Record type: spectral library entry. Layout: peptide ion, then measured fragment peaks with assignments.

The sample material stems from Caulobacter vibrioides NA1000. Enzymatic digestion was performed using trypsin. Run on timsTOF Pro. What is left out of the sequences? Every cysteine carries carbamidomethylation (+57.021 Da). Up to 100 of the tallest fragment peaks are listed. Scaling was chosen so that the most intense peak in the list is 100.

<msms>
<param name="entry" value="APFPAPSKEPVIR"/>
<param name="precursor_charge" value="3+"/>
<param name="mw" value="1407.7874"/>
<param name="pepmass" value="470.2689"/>
<masses>208.107 215.137 217.135 225.096 239.149 247.039 275.109 289.206 303.115 309.102 312.127 313.184 322.144 341.156 346.096 349.143 349.611 363.156 366.635 368.599 370.206 377.201 384.228 385.675 388.158 390.570 393.169 393.251 397.767 413.216 413.567 415.069 420.247 431.663 437.682 443.306 445.359 445.526 447.721 453.173 454.867 455.202 458.196 462.249 463.274 464.779 477.240 482.284 484.326 516.287 517.281 538.319 538.823 547.319 554.271 554.323 557.269 559.297 560.226 560.492 562.309 562.763 563.740 568.137 571.319 574.302 576.289 577.235 589.317 592.269 592.316 592.331 607.297 613.367 613.401 618.226 619.349 620.863 621.357 626.804 628.354 654.281 657.810 658.106 699.329 723.356 743.458 765.412 777.405 810.469 822.455 864.505 869.417 910.496 925.539 926.556 927.548 967.500 996.591 1007.561</masses>
<heights>11.9 5.9 31.7 8.4 6.5 9.3 9.4 9.4 12.3 7.6 9.3 17.0 9.3 11.5 8.5 6.5 10.3 7.5 7.8 7.2 8.7 10.6 6.8 7.9 9.3 7.5 9.1 7.0 10.0 7.5 12.2 7.8 10.3 10.6 13.2 5.9 10.0 8.2 8.2 11.5 9.5 52.1 7.6 7.0 23.9 14.0 7.2 8.2 100.0 7.0 9.3 7.9 7.9 21.1 9.0 8.4 12.9 6.5 9.7 11.7 8.7 12.2 8.4 7.9 12.8 6.8 9.3 7.5 5.9 7.8 6.0 7.6 5.9 20.4 7.0 7.0 7.8 20.4 11.9 9.0 10.6 7.5 8.8 6.6 6.9 6.5 11.9 5.9 11.7 6.8 6.3 11.9 6.2 8.2 11.3 7.9 7.0 9.7 13.1 6.2</heights>
<annotation>"" "" "" "" "" "" "" "" "" "" "" "int PSK" "" "" "" "" "" "" "" "" "" "" "" "" "" "" "" "" "" "b4" "" "" "" "" "" "" "" "" "" "" "" "" "" "" "y8^2" "" "" "" "y4" "" "" "y10-H2O^2" "y10-H2O^2+i" "y10^2" "" "" "" "" "" "" "" "" "" "" "" "" "" "" "" "" "" "" "" "y5" "" "" "" "y11^2" "" "" "" "" "" "" "" "" "" "" "" "y7-H2O" "" "" "" "" "y8" "" "" "" "y9" ""</annotation>
</msms>
Conf.: secure, 99%